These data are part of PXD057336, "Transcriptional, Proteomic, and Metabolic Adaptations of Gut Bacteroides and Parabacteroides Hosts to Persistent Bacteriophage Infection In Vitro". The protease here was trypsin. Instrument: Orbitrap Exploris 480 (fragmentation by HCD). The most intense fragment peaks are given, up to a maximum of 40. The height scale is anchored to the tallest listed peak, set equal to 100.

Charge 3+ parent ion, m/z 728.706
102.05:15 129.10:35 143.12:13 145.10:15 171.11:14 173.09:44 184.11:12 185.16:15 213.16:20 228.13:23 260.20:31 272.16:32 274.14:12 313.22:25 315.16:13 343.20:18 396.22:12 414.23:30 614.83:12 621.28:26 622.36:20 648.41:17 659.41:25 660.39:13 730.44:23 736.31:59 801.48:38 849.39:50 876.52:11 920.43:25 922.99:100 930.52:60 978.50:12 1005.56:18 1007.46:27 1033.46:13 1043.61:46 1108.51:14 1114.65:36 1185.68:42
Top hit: NPPILILDEATSALDTESER - very likely
Modifications: none; Formula: C93H154N24O36; Explained intensity: 26%; Cleavages seen: 9 of 19; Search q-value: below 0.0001
Explained peaks:
y6: 736.31
y7: 849.39
y9: 1007.46
y5: 621.28
y8: 920.43
b9: 1005.56
b6: 648.41
imm(E): 102.05
y10: 1108.51
a2: 184.11
b8: 876.52
Another precursor seems to contribute: TAVAAIEAAGGSVVKL/2 at m/z 728.92, with b2 173.09, y2 260.20, b3 272.16, b4 343.20, b5 414.23, y7 659.41, y8 730.44, y9 801.48, y10 930.52, y11 1043.61, y12 1114.65, y13 1185.68